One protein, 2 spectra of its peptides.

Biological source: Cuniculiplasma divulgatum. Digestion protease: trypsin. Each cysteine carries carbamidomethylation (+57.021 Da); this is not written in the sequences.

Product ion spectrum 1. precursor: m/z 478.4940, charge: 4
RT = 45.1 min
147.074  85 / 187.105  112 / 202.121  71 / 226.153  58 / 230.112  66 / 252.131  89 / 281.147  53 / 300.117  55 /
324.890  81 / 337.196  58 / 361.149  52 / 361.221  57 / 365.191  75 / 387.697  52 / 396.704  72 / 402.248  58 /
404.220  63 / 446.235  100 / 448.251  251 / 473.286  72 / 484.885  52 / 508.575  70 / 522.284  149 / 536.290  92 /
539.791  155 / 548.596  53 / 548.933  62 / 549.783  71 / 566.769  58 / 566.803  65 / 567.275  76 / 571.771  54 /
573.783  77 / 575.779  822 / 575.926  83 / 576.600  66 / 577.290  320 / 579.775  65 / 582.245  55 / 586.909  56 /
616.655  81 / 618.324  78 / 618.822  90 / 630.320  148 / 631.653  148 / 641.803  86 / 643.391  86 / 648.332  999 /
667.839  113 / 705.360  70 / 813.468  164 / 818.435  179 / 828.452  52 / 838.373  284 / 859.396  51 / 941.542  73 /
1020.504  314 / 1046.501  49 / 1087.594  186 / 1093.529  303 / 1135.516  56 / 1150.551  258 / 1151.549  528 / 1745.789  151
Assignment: KGLGHPDSVSDGIAESVSR 99%
Peak annotations: y(3) (361.221) | y(4) (448.251) | y(5) (577.290) | y(6) (648.332) | y(8) (818.435) | y(10) (1020.504) | b(7) (705.360) | b(8) 2+ (396.704) | b(9) 2+ (446.235) | b(11) (1093.529) | b(12) (1150.551) | b(12) 2+ (575.779) | b(14) 2+ (667.839) | y(6)-H2O (630.320) | b(8)-H2O 2+ (387.697) | b(12)-H2O 2+ (566.769) | b(12)-NH3 2+ (567.275) | internal GLGH (365.191)

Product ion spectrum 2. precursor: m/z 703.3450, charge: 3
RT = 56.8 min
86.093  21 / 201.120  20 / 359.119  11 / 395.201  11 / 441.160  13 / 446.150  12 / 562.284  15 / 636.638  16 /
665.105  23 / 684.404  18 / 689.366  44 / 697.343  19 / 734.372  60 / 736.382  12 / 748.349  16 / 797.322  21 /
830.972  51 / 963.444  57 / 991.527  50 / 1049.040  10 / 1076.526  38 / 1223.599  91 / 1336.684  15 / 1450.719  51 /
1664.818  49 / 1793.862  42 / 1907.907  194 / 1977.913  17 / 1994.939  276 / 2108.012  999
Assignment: ISNEDVNIFINTADKDGDK 99%
Peak annotations: y(5) (562.284) | y(7) (748.349) | y(9) (963.444) | y(10) (1076.526) | y(11) (1223.599) | y(12) (1336.684) | y(13) (1450.719) | y(15) (1664.818) | y(16) (1793.862) | y(17) (1907.907) | y(17) 3+ (636.638) | y(18) (1994.939) | y(18)-NH3 (1977.913) | parent-H2O 3+ (697.343) | parent (2108.012) | internal NED (359.119) | internal SNED (446.150)

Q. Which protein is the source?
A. S-adenosylmethionine synthetase (CPM_0006, A0A1N5RYP3).

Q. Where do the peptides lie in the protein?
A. KGLGHPDSVSDGIAESVSR (26-44), ISNEDVNIFINTADKDGDK (242-260).

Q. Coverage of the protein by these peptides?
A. Together they cover 38 out of 400 residues (10%).